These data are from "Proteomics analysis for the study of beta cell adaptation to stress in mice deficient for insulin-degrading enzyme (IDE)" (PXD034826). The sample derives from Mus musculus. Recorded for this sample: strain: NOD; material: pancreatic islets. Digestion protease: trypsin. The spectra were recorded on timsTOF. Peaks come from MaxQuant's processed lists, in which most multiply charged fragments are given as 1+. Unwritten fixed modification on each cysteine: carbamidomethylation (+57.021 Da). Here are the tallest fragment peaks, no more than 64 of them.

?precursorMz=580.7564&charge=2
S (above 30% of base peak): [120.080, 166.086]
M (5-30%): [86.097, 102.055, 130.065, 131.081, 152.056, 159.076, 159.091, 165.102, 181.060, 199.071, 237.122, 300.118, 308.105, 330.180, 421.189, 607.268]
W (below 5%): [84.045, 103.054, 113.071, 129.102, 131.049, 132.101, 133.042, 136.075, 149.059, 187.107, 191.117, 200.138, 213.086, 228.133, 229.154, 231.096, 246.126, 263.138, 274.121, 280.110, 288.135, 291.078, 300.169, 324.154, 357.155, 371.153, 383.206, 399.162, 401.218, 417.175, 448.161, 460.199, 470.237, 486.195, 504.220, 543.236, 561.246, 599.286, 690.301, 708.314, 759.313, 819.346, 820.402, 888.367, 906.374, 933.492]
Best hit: FCIWTESAF [0.99]
PTMs: only the fixed ones; Bonds covered: 7 of 8; Protein's organism: Mus musculus; Order not shown by the fragments: F1-C2
Ion assignments: 120.080: immonium F; 166.086: y(1); 86.097: immonium L/I; 308.105: b(2); 237.122: y(2); 421.189: b(3); 159.076: SA internal; 102.055: immonium E; 131.081: SA-CO internal; 159.091: immonium W; 607.268: b(4); 84.045: immonium E-H2O; 690.301: b(5)-H2O; 231.096: TE internal; 288.135: WT internal; 274.121: CI internal; 133.042: immonium C(cam); 708.314: b(5); 561.246: CIWT internal; 300.169: IW internal; 246.126: CI-CO internal; 460.199: CIW internal; 417.175: WTE internal; 819.346: b(6)-H2O; 399.162: WTE-H2O internal; 280.110: a(2); 324.154: y(3); 213.086: TE-H2O internal; 906.374: b(7)-H2O; 383.206: IWT-H2O internal; 401.218: IWT internal